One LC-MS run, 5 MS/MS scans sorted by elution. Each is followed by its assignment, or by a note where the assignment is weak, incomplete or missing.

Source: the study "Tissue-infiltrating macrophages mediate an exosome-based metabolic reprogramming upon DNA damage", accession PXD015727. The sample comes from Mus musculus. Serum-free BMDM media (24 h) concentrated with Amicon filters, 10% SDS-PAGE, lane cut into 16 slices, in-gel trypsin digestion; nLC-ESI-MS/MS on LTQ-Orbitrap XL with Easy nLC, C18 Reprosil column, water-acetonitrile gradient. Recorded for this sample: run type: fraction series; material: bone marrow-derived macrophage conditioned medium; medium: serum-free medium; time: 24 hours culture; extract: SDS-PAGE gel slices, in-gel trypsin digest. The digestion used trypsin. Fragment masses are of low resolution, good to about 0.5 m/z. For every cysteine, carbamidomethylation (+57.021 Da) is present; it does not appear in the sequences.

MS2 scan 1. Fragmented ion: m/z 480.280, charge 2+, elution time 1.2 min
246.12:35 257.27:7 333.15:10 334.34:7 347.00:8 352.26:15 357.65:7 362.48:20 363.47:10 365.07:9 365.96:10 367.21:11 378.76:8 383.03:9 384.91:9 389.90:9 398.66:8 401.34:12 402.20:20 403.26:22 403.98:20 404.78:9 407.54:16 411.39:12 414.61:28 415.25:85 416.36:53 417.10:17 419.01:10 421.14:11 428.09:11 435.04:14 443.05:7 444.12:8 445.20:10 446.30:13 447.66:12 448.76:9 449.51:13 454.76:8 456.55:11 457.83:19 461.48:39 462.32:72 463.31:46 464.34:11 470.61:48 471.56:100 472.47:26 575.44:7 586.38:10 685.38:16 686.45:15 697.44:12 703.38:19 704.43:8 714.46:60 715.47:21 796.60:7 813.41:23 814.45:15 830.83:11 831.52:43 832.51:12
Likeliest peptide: KKQAEEVK - highly likely, 95%
Elemental formula: C41H74N12O14; Protein: EF-hand domain-containing protein D2 (Efhd2, Q9D8Y0); Precursor neutral mass: 958.545 Da; Order taken from the database: A4-E6
Assigned peaks: 246.12 [y2], 257.27 [b2], 352.26 [y6(2+)], 357.65 [b6(2+)], 367.21 [b3-18], 471.56 [parent-18(2+)], 575.44 [y5], 685.38 [y6-18], 703.38 [y6], 704.43 [y6 13C], 714.46 [b6], 715.47 [b6 13C], 796.60 [b7-17], 813.41 [b7], 831.52 [y7], 832.51 [y7 13C]

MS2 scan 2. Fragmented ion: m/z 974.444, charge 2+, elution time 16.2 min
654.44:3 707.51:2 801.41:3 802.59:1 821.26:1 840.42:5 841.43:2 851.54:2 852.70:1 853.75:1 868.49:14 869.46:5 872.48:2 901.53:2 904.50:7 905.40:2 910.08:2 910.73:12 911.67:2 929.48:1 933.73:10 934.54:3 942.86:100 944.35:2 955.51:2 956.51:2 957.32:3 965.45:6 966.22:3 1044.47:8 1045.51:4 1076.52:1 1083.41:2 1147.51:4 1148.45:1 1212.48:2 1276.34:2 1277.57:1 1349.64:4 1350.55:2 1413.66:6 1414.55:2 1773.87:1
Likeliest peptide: SGVYKHEAGDM(+15.99)M(+15.99)GGHAIR - highly likely, 90%
Elemental formula: C80H126N26O27S2; Protein: Cathepsin B (Ctsb, P10605); Precursor neutral mass: 1946.873 Da; Order taken from the database: S1-K5, H6-E7, M11-I17
Assigned peaks: 654.44 [b6-18], 801.41 [b7], 802.59 [b7 13C], 872.48 [b8], 904.50 [y8], 905.40 [y8 13C], 929.48 [b9], 965.45 [parent-18(2+)], 1044.47 [b10], 1045.51 [b10 13C], 1147.51 [y11], 1148.45 [y11 13C], 1413.66 [y13], 1414.55 [y13 13C], 1773.87 [b17]

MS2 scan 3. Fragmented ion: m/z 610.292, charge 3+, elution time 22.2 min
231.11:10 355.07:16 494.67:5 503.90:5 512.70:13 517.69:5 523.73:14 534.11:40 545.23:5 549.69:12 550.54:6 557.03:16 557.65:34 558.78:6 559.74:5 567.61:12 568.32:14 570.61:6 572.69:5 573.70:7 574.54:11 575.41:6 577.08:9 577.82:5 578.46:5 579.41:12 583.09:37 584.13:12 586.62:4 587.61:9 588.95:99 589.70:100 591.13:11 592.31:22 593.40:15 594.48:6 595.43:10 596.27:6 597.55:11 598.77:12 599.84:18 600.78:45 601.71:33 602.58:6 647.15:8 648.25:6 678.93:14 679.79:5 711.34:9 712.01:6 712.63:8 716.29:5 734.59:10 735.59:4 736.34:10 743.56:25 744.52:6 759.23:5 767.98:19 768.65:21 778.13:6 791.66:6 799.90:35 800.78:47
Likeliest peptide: TEIEKLQM(+15.99)KEM(+15.99)TCR - almost certain, 98%
Elemental formula: C73H129N21O27S3; Protein: Proteasome subunit alpha type-3 (Psma3, O70435); Precursor neutral mass: 1827.854 Da; Order taken from the database: T1-E2, K5-E10, M11-R14
Assigned peaks: 231.11 [b2], 583.09 [y4], 584.13 [y4 13C], 678.93 [y10(2+)], 743.56 [y11(2+)], 799.90 [y12(2+)]

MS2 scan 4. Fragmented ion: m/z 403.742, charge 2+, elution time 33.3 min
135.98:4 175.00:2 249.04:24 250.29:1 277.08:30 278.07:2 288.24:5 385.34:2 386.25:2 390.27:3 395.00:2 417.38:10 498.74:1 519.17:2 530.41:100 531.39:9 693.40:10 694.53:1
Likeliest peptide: EFLAKAK - less likely, 30%
Precursor neutral mass: 805.469 Da
Assigned peaks: 249.04 [a2], 277.08 [b2], 390.27 [b3], 417.38 [y4], 530.41 [y5], 531.39 [y5 13C]

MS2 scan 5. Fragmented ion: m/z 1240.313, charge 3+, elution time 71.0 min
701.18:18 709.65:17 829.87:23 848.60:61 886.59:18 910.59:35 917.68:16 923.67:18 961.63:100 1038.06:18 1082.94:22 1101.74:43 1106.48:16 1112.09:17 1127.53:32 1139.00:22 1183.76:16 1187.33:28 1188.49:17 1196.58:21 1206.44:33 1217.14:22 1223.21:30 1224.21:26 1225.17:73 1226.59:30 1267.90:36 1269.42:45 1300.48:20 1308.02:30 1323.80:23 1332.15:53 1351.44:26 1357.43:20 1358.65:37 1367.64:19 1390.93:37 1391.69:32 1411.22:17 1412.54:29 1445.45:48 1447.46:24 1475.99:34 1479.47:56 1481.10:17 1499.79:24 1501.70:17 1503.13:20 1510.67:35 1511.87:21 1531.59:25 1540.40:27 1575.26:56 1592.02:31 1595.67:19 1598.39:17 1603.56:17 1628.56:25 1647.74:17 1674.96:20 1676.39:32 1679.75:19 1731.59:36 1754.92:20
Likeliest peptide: EKIEAELQDICNDVLELLDKYLILNATQAESK - highly likely, 90%
Elemental formula: C162H268N40O57S; Protein: 14-3-3 protein beta/alpha (Ywhab, Q9CQV8); Precursor neutral mass: 3717.917 Da; Order taken from the database: E1-K2, E4-A5, L7-D9, I10-N12, D13-E16, L17-I23, N25-K32
Assigned peaks: 848.60 [y8], 910.59 [y16(2+)], 961.63 [y9], 1112.09 [b19-18(2+)], 1139.00 [y20(2+)], 1332.15 [y23(2+)], 1510.67 [y26(2+)], 1575.26 [y27(2+)], 1674.96 [y29(2+)], 1731.59 [y30(2+)]